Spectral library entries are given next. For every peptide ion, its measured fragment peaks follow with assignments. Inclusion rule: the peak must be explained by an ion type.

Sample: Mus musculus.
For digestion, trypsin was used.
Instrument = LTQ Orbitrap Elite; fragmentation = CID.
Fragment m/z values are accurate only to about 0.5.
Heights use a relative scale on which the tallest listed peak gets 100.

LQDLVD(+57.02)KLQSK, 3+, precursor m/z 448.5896
	147.11 / 3 y1
	225.25 / 14 b2-NH3
	234.28 / 2 y2
	242.26 / 32 b2
	357.26 / 10 b3
	475.41 / 3 y4
	551.91 / 100 y9++
	615.84 / 14 y10++
	741.43 / 3 b6
Probability: 0.85